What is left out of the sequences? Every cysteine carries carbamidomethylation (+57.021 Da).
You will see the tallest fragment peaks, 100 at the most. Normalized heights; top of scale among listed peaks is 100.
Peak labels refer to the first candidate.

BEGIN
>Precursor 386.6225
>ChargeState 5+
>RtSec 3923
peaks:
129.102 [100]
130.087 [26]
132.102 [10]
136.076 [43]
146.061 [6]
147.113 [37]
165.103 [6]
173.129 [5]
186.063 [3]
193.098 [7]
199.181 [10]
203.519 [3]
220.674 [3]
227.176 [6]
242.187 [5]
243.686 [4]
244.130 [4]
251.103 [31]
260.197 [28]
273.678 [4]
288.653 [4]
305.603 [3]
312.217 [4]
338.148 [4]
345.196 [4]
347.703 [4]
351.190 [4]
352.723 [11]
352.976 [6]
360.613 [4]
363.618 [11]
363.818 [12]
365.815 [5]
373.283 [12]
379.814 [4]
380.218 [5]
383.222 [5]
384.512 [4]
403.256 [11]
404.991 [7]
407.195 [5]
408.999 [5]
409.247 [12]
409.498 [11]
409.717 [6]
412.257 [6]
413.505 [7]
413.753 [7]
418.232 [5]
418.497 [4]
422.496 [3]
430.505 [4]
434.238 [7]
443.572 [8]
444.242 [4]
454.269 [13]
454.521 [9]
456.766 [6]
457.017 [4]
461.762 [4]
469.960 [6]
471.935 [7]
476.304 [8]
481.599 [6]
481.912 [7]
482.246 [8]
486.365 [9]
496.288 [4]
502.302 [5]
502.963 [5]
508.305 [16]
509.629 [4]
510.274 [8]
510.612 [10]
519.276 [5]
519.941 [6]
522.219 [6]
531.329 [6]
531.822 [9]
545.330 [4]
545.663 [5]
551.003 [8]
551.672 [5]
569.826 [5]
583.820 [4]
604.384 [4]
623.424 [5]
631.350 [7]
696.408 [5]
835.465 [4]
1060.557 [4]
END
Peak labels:
ion	m/z
y(1)	147.113
y(2)	260.197
y(3)	373.283
y(4)	486.365
y(4)²⁺	243.686
y(5)	623.424
y(5)²⁺	312.217
y(7)²⁺	412.257
y(8)²⁺	476.304
y(10)²⁺	604.384
y(10)³⁺	403.256
y(12)³⁺	469.960
y(13)³⁺	508.305
y(14)³⁺	551.003
y(15)⁵⁺	363.618
b(3)	407.195
b(4)	522.219
b(12)³⁺	481.912
y(1)-H2O	129.102
y(1)-NH3	130.087
y(2)-H2O	242.187
y(9)-H2O²⁺	531.329
y(9)-NH3²⁺	531.822
a(2)	251.103
precursor-NH3⁵⁺	383.222
internal-AEH	338.148
Y immonium	136.076
y(15)⁵⁺+i	363.818
b(12)³⁺+i	482.246
Proposed peptide: DYKDSLKQKAEHLIIK
Match probability: 0.99
Mods: none; Calculated mass: 1928.0731 Da; Error: +1.6 ppm; Protein's organism: Trichoplusia ni; Neutral mass: 1928.076 Da; Cleavage: one end was not made by the enzyme

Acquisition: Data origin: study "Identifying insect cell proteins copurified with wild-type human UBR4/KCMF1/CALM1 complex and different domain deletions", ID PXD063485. The specimen is from Trichoplusia ni. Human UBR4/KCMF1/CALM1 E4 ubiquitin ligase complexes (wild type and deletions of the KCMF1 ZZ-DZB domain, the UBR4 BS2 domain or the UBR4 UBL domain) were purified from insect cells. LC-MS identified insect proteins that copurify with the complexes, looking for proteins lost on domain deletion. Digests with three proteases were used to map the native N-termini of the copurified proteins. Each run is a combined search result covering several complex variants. Sample details: strain: High Five cells; material: purified recombinant human UBR4/KCMF1/CALM1 complex with copurified insect proteins; extract: HisTrap affinity and size-exclusion purification. Digestion: Asp-N. Fragmentation by HCD; spectra measured on Orbitrap Exploris 480.